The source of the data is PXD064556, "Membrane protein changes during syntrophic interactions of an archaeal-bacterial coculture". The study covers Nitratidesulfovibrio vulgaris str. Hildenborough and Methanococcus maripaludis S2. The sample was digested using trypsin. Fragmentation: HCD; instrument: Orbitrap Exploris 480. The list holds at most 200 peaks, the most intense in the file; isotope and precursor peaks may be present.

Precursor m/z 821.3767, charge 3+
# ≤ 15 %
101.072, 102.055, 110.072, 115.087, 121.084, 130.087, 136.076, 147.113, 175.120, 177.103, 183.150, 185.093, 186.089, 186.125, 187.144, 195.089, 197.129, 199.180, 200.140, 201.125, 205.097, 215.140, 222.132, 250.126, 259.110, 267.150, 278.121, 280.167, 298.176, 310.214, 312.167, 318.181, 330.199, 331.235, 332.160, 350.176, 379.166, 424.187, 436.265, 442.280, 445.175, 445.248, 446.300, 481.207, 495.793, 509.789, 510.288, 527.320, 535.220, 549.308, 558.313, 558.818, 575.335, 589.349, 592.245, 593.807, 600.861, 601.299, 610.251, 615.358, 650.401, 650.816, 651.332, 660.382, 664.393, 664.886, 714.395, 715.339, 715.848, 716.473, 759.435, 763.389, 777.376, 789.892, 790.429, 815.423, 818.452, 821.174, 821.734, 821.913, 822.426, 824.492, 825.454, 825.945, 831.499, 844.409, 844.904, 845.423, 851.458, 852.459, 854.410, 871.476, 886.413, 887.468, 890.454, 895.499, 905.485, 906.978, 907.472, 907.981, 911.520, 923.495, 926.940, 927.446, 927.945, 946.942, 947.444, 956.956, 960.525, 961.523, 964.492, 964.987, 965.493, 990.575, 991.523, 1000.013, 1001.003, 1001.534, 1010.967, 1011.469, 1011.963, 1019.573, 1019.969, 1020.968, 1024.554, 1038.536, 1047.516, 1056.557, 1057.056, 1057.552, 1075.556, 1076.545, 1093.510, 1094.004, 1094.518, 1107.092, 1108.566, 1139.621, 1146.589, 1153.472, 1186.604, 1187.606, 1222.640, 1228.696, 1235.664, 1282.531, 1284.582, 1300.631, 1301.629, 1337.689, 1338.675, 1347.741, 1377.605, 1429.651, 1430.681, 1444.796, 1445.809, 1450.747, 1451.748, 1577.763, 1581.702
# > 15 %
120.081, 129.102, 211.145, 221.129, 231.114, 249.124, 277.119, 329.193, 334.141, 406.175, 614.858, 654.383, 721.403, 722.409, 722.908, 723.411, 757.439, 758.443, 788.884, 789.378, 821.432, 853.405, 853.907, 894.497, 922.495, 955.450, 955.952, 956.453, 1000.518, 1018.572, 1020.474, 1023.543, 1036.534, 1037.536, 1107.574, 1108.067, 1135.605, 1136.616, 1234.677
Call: EFFEGFEFENYEHPAFIPGR [99%]
PTMs: none; Molecular formula: C118H152N26O33; Calculated monoisotopic mass: 2461.1015 Da; Explained intensity: 46%; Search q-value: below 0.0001; Stretches of unproven order: E1-F2, P18-G19
Fragment ions: y1 = 175.120; y3 = 329.193; y4 = 442.280; y5 = 589.349; y6 = 660.382; y7 = 757.439; y8 = 894.497; y9 = 1023.543; y10 = 1186.604; y10(2+) = 593.807; y11 = 1300.631; y11(2+) = 650.816; y12(2+) = 715.339; y13(2+) = 788.884; y14(2+) = 853.405; y15(2+) = 926.940; y16(2+) = 955.450; y17(2+) = 1019.969; y18(2+) = 1093.510; b2 = 277.119; b3 = 424.187; b5 = 610.251; y3-17 = 312.167; y14-18(2+) = 844.409; y16-17(2+) = 946.942; y17-18(2+) = 1010.967; b2-18 = 259.110; b3-18 = 406.175; b4-18 = 535.220; b5-18 = 592.245; a1 = 102.055; a2 = 249.124; int GF-28 = 177.103; int IP-28 = 183.150; int GF = 205.097; int IP = 211.145; int FEG = 334.141; int FFEG = 481.207; Imm-H = 110.072; Imm-F = 120.081; Imm-Y = 136.076; Imm-F 13C = 121.084; a2 13C = 250.126; b2 13C = 278.121; y3 13C = 330.199; y7 13C = 758.443; y14-18(2+) 13C = 844.904; y14(2+) 13C = 853.907; y14(2+) 13C2 = 854.410; y8 13C = 895.499; y15(2+) 13C = 927.446; y15(2+) 13C2 = 927.945; y16-17(2+) 13C = 947.444; y16(2+) 13C = 955.952; y16(2+) 13C2 = 956.453; y16(2+) 13C3 = 956.956; y17-18(2+) 13C = 1011.469; y17-18(2+) 13C2 = 1011.963; y17(2+) 13C = 1020.474; y17(2+) 13C2 = 1020.968; y9 13C = 1024.554; y18(2+) 13C = 1094.004; y10 13C = 1187.606; y11 13C = 1301.629
Probably co-isolated: GHKIEGVPSLPLVVNAEFESLVK, charge 3, m/z 821.46; its peaks: y1 = 147.113; b2 = 195.089; b4 = 436.265; y4 = 446.300; b7 = 721.403; y6 = 722.409; b8 = 818.452; y7 = 851.458; b9 = 905.485; y8 = 922.495; b10 = 1018.572; y9 = 1036.534; y10 = 1135.605; y11 = 1234.677